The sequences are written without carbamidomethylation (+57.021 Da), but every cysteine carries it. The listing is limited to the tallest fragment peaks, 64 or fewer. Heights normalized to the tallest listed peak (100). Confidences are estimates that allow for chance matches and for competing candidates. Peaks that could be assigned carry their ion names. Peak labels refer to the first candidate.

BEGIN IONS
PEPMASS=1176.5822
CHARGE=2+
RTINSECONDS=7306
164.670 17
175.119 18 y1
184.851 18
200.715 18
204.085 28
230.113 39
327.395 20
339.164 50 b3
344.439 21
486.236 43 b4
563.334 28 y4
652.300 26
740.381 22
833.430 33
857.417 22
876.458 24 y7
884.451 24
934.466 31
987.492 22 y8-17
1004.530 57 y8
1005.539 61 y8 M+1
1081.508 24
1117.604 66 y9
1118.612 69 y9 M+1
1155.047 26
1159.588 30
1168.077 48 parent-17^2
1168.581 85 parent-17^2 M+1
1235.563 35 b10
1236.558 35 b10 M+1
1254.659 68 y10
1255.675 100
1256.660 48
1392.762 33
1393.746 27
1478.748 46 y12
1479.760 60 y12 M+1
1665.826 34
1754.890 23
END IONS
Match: (pyro)-QNLFTTWSHHLQQANIQFR
Match confidence: 99%
Chemical formula: C107H154N32O29 | Calculated mass: 2351.1559 Da | Mass error: -2.6 ppm | Matched intensity: 55% | Backbone bonds with an ion: 9 of 18 | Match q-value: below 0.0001 | Source protein: Cytoplasmic dynein 1 heavy chain 1 (DYNC1H1, Q14204) | Neutral mass: 2351.150 Da | Residues the ladder does not order: Q1-L3, T5-W7, S8-H9, Q13-N15, I16-F18

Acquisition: The specimen is from Homo sapiens. The sample: material: retinal pigment epithelium, organelle-enriched fraction; clinical group: early AMD (Minnesota Grading System stage 2). Digestion enzyme: trypsin. Recorded on Orbitrap Fusion Lumos.